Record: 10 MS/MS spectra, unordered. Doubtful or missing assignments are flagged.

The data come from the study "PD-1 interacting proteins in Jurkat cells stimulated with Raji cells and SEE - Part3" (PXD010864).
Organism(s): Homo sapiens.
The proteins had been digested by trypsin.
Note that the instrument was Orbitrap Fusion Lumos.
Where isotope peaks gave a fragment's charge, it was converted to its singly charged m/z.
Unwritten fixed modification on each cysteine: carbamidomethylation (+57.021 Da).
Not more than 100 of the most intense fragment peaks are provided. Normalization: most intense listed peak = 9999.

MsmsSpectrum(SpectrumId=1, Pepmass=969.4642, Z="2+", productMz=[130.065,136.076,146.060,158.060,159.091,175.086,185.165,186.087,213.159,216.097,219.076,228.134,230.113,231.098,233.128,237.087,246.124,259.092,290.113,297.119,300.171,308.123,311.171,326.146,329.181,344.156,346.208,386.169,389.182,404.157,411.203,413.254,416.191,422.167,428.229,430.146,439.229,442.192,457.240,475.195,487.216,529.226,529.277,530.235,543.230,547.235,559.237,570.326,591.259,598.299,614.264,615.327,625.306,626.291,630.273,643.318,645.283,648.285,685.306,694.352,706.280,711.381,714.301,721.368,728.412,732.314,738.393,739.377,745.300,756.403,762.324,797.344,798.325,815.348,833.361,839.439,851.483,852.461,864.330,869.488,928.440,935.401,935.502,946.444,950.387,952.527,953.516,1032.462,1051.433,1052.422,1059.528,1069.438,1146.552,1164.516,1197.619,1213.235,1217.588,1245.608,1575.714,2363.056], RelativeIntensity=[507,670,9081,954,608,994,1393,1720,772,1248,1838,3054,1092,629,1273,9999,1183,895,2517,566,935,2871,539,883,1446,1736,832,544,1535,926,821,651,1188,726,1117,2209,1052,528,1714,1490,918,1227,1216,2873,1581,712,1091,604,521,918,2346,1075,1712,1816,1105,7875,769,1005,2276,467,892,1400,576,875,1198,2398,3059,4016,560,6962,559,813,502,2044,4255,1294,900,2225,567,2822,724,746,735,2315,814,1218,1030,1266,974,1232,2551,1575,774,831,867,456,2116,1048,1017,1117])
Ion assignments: none
Peptide: unassigned

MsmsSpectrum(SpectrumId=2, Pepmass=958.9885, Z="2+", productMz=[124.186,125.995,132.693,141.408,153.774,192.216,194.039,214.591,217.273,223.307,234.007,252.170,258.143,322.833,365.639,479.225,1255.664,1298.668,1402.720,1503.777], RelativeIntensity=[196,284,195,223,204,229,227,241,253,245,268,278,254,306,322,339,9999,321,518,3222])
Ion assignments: 1255.66: y11, 1402.72: y12, 1503.78: y13, 258.14: int. GVT
Peptide: EQGVTFPSGDIQEQLIR 60%

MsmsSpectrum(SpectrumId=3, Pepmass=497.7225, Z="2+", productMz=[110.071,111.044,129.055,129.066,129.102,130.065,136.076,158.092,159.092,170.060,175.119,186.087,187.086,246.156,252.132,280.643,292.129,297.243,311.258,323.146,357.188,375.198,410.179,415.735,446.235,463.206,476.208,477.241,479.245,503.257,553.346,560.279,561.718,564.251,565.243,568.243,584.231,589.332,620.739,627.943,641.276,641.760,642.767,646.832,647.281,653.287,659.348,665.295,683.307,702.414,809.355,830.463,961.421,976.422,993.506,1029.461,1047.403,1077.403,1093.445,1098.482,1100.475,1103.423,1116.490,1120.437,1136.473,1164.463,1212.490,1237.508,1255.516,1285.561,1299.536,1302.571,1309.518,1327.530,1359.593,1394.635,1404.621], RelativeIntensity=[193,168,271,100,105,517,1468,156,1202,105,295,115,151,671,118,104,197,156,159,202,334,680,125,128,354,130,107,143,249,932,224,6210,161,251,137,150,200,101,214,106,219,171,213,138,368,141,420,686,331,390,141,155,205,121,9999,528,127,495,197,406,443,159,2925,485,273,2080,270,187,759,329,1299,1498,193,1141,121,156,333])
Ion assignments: none
Peptide: unidentified

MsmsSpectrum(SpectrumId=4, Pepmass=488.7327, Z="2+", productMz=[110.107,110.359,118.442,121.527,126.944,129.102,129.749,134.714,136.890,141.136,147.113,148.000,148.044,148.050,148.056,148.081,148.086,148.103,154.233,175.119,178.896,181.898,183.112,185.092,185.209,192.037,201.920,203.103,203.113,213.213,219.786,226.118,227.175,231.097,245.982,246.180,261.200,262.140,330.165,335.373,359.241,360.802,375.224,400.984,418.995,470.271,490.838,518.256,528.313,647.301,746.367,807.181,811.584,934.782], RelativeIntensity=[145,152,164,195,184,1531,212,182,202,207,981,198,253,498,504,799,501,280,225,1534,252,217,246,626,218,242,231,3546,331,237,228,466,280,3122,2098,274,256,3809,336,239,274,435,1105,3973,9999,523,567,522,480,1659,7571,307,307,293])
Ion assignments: 147.11: y1, 518.26: y4, 647.30: y5, 746.37: y6, 231.10: b2, 330.17: b3, 129.10: y1-H2O, 203.10: a2
Peptide: TEVEENQK 40%

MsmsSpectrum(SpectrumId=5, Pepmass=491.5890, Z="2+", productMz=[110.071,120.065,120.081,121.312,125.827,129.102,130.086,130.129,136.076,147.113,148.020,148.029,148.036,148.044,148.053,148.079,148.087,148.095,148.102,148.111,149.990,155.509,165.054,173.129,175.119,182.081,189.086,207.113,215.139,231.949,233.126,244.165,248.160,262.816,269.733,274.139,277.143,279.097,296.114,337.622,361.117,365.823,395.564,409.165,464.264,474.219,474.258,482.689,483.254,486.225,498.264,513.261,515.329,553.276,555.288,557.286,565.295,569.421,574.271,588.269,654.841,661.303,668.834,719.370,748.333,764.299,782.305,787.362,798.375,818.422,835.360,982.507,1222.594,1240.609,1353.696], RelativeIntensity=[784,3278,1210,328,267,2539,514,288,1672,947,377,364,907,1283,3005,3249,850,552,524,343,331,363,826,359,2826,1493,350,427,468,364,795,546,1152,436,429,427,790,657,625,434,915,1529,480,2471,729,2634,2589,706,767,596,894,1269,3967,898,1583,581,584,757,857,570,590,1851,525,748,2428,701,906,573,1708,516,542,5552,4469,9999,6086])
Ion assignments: none
Peptide: no peptide assigned

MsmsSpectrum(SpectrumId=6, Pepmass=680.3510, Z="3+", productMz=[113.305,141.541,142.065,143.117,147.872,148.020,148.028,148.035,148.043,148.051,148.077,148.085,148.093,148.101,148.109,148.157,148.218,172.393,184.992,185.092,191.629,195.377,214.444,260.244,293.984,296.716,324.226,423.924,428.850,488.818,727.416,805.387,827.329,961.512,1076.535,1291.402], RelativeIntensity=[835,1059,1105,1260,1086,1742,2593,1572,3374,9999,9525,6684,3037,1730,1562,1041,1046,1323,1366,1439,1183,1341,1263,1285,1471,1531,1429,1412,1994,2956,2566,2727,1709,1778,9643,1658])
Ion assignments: 961.51: y9
Peptide: FFKHNGSLFQETAASKAR 60%

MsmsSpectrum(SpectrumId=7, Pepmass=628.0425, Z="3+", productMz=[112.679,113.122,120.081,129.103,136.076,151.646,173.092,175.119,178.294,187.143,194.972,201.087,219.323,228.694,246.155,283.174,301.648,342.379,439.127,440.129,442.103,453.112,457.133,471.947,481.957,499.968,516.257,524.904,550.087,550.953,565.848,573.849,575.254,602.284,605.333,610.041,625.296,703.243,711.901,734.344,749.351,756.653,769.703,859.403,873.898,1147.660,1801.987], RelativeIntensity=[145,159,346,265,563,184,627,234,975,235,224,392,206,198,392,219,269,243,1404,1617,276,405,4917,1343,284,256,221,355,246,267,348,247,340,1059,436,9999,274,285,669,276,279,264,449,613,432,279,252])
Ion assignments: none
Peptide: unassigned

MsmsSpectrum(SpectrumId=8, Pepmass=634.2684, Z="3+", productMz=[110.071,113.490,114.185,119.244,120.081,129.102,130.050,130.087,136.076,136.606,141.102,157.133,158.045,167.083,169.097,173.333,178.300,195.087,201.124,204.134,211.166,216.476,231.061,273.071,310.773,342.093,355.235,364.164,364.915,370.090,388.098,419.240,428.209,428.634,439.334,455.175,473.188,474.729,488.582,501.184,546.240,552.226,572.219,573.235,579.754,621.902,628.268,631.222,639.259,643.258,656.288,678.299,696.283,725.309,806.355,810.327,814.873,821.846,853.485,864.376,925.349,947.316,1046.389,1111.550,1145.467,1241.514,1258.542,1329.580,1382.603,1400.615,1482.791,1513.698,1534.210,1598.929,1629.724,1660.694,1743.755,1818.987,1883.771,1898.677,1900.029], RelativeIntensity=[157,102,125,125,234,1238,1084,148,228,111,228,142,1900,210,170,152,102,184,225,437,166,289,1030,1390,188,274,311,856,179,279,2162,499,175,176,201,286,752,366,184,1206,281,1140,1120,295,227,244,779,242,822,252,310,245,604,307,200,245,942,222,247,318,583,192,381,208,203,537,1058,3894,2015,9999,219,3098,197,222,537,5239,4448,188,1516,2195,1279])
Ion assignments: 821.85: y15^2+, 129.10: y1-H2O, 130.09: y1-NH3, 628.27: prec-H2O^3+
Peptide: EERSGMTTDDDAVSEMK 60%

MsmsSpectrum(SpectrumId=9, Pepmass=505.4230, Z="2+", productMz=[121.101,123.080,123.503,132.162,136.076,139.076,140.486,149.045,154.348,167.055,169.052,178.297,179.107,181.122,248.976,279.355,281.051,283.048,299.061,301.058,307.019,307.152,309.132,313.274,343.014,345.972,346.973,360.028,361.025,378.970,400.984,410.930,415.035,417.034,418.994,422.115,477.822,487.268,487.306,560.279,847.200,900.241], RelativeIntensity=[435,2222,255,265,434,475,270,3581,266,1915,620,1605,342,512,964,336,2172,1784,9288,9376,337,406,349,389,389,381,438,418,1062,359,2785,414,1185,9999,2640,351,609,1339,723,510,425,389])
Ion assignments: none
Peptide: unassigned

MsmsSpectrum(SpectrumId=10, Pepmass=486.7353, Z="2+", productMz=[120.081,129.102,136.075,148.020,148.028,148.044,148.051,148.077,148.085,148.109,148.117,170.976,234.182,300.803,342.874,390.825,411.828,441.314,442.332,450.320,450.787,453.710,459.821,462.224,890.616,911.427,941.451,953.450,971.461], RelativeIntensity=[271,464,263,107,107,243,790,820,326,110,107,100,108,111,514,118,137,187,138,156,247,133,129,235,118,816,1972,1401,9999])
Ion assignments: none
Peptide: unassigned